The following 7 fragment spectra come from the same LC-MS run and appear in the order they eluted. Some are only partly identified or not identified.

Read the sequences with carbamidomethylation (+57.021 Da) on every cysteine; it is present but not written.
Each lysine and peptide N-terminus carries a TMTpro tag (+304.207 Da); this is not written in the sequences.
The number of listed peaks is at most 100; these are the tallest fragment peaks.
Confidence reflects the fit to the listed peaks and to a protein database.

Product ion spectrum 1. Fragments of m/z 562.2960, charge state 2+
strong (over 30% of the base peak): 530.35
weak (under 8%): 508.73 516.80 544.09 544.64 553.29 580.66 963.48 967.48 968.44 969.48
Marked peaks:
- 544.64: y6
- 580.66: b3 +AM[+15.9949]G
Assignment: AM[+15.9949]GAGPSGR, probability 60%

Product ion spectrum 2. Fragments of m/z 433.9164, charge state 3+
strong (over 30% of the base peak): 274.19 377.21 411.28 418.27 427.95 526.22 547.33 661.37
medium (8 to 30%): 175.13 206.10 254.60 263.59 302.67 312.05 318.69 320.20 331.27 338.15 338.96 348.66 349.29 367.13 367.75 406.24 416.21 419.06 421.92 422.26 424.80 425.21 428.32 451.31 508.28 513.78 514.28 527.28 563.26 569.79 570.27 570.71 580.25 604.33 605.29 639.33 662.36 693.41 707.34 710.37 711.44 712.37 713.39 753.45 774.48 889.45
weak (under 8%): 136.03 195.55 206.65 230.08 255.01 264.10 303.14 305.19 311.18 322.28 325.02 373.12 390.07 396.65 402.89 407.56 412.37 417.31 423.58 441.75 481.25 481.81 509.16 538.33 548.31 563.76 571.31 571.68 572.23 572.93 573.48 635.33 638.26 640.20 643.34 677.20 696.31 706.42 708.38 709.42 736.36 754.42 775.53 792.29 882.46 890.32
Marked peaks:
- 175.13: y1 +R
- 274.19: y2 +V
- 411.28: y3 +H
- 206.10: y3^2
- 526.22: y4 +D
- 263.59: y4^2
- 639.33: y5 +L
- 320.20: y5^2
- 696.31: y6 +G
- 348.66: y6^2
- 753.45: y7 +G
- 377.21: y7^2
- 882.46: y8 +E
- 441.75: y8^2
- 418.27: b1 +I
- 547.33: b2 +E
- 604.33: b3 +G
- 661.37: b4 +G
- 331.27: b4^2
- 774.48: b5 +L
- 889.45: b6 +D
- 513.78: b7^2 +H
- 563.26: b8^2 +V
- 643.34: b4-H2O
- 427.95: prec-H2O^3
- 412.37: y3 M+1
- 527.28: y4 M+1
- 548.31: b2 M+1
- 640.20: y5 M+1
- 662.36: b4 M+1
- 754.42: y7 M+1
- 775.53: b5 M+1
- 890.32: b6 M+1
Assignment: IEGGLDHVR, probability 99%

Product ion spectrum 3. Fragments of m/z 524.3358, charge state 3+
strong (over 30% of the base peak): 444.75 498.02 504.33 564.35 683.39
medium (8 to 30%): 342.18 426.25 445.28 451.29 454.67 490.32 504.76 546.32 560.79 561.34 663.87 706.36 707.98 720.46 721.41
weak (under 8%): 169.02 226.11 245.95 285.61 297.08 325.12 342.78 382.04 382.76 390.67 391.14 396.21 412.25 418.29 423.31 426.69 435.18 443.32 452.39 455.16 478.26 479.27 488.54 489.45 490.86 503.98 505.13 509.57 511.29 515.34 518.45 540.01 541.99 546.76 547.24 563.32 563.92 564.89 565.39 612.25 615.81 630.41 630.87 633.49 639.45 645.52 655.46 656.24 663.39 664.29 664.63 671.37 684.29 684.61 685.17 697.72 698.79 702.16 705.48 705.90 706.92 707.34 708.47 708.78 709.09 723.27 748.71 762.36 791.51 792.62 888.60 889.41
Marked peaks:
- 451.29: y1 +K
- 564.35: y2 +L
- 663.39: y3 +V
- 720.46: y4 +G
- 791.51: y5 +A
- 888.60: y6 +P
- 444.75: y6^2
- 418.29: b1 +I
- 546.32: b2 +Q
- 683.39: b3 +H
- 342.18: b3^2
- 390.67: b4^2 +P
- 426.25: b5^2 +A
- 454.67: b6^2 +G
- 504.33: b7^2 +V
- 560.79: b8^2 +L
- 655.46: a3
- 452.39: y1 M+1
- 684.29: b3 M+1
- 721.41: y4 M+1
- 792.62: y5 M+1
- 889.41: y6 M+1
Assignment: IQHPAGVLK, probability 99%

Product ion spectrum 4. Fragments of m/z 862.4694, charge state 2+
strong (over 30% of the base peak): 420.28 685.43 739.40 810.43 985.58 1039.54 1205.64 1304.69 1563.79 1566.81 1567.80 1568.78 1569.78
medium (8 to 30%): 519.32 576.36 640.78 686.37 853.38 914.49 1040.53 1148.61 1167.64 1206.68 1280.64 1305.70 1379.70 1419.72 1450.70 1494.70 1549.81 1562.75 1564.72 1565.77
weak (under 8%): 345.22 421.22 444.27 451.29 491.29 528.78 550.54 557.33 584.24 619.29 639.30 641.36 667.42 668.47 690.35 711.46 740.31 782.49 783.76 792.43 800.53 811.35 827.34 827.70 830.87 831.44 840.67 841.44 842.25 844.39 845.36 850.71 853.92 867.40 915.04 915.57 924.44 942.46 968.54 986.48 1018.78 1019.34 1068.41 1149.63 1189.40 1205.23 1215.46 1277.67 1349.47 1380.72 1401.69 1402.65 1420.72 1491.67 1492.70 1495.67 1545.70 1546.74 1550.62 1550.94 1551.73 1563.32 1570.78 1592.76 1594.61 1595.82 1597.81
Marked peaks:
- 345.22: y3 +AVR
- 444.27: y4 +V
- 557.33: y5 +L
- 685.43: y6 +Q
- 800.53: y7 +D
- 914.49: y9 +GG
- 985.58: y10 +A
- 1148.61: y11 +Y
- 1205.64: y12 +G
- 1304.69: y13 +V
- 420.28: b1 +D
- 519.32: b2 +V
- 576.36: b3 +G
- 739.40: b4 +Y
- 810.43: b5 +A
- 867.40: b6 +G
- 924.44: b7 +G
- 1039.54: b8 +D
- 1167.64: b9 +Q
- 1280.64: b10 +L
- 1379.70: b11 +V
- 1450.70: b12 +A
- 1549.81: b13 +V
- 667.42: y6-H2O
- 668.47: y6-NH3
- 968.54: y10-NH3
- 792.43: b5-H2O
- 491.29: a2
- 711.46: a4
- 853.38: prec-H2O^2
- 421.22: b1 M+1
- 686.37: y6 M+1
- 740.31: b4 M+1
- 811.35: b5 M+1
- 986.48: y10 M+1
- 1040.53: b8 M+1
- 1206.68: y12 M+1
- 1305.70: y13 M+1
- 1380.72: b11 M+1
- 1550.62: b13 M+1
Assignment: DVGYAGGDQLVAVR, probability 99%

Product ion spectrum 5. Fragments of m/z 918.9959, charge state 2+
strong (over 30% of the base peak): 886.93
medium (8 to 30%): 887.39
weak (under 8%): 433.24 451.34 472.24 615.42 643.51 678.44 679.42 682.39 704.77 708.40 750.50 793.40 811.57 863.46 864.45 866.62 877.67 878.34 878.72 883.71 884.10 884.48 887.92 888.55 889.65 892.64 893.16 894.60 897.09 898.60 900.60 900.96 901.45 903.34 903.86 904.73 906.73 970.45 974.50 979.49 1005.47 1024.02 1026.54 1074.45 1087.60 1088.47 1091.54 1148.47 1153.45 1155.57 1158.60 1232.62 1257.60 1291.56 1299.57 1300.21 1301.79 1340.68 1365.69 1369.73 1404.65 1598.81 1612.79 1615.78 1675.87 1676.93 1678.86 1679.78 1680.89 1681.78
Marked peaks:
- 472.24: y4
- 682.39: y6 +PI
- 974.50: y8 +YE
- 1158.60: y10 +AI
- 1257.60: y11 +V
- 750.50: b4
- 863.46: b5 +I
- 1026.54: b6 +Y
- 1155.57: b7 +E
- 1365.69: b9 +PI
Assignment: QM[+15.9949]VAIYEPIPAER, probability 90%

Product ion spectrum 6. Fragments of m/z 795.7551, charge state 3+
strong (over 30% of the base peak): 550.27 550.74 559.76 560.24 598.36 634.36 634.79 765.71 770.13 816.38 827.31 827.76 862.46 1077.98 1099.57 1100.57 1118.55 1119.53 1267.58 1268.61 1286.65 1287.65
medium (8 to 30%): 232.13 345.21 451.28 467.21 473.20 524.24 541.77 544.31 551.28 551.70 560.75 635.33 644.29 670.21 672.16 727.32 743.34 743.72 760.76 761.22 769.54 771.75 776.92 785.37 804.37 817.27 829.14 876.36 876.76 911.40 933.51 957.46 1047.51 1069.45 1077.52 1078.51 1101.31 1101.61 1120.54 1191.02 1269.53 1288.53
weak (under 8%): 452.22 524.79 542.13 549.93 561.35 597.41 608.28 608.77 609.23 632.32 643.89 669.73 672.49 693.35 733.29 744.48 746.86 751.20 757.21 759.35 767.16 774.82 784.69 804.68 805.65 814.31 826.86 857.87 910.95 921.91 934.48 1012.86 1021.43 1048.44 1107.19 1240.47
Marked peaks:
- 232.13: y2 +GR
- 345.21: y3 +I
- 473.20: y4 +Q
- 544.31: y5 +A
- 759.35: y8 +SGA
- 816.38: y9 +G
- 1099.57: y11 +PW
- 550.74: y11^2
- 1267.58: y13 +PA
- 634.36: y13^2
- 670.21: y14^2 +A
- 727.32: y15^2 +N
- 827.31: y17^2 +AE
- 632.32: b3 +LVD
- 733.29: b4 +T
- 804.37: b5 +A
- 933.51: b6 +E
- 1047.51: b7 +N
- 1118.55: b8 +A
- 1286.65: b10 +PA
- 644.29: b10^2
- 785.37: b12^2 +PW
- 957.46: b17^2
- 1077.98: b19^2 +QI
- 817.27: y9 M+1
- 934.48: b6 M+1
- 1048.44: b7 M+1
- 1100.57: y11 M+1
- 1287.65: b10 M+1
Assignment: LVDTAENAPAPWGSGAAQIGR, probability 99%

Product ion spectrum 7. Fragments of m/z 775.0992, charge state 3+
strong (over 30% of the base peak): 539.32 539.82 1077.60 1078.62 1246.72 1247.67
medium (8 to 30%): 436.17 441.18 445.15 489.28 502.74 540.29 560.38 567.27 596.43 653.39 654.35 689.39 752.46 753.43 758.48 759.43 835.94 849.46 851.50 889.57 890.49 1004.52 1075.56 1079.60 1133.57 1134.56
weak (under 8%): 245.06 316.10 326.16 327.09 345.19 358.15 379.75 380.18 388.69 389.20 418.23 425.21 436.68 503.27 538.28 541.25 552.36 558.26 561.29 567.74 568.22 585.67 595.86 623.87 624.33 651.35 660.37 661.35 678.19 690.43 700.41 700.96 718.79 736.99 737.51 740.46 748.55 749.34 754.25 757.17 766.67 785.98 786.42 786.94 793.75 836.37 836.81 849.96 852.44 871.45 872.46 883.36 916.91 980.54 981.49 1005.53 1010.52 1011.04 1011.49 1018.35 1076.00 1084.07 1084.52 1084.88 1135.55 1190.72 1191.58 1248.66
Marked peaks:
- 441.18: y3 +HER
- 540.29: y4 +V
- 653.39: y5 +L
- 752.46: y6 +V
- 851.50: y7 +V
- 980.54: y8 +E
- 1077.60: y9 +P
- 539.32: y9^2
- 1190.72: y10 +L
- 595.86: y10^2
- 660.37: y11^2 +E
- 418.23: b1 +L
- 489.28: b2 +A
- 560.38: b3 +A
- 689.39: b4 +E
- 889.57: b6 +SL
- 1004.52: b7 +D
- 502.74: b7^2
- 1133.57: b8 +E
- 567.27: b8^2
- 1246.72: b9 +L
- 623.87: b9^2
- 786.42: b12^2 +PEV
- 835.94: b13^2 +V
- 1010.52: b16^2 +LVH
- 1075.56: b17^2 +E
- 758.48: b5-H2O
- 541.25: y4 M+1
- 561.29: b3 M+1
- 690.43: b4 M+1
- 759.43: b5-H2O M+1
- 852.44: y7 M+1
- 890.49: b6 M+1
- 981.49: y8 M+1
- 1005.53: b7 M+1
- 1134.56: b8 M+1
- 1247.67: b9 M+1
Assignment: LAAESLDELPEVVLVHER, probability 99%

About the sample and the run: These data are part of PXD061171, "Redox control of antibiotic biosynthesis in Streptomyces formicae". The sample under study is from Streptomyces formicae. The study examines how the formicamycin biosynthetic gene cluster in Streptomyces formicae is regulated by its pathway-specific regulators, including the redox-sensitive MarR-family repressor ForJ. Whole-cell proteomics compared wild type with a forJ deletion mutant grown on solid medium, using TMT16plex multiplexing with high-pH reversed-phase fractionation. Sample conditions: material: whole-cell biomass; medium: SFM agar; time: 5 days growth. Proteolysis: trypsin. How were the spectra acquired? On Orbitrap Eclipse, using CID. Fragment tolerance: 0.5 m/z.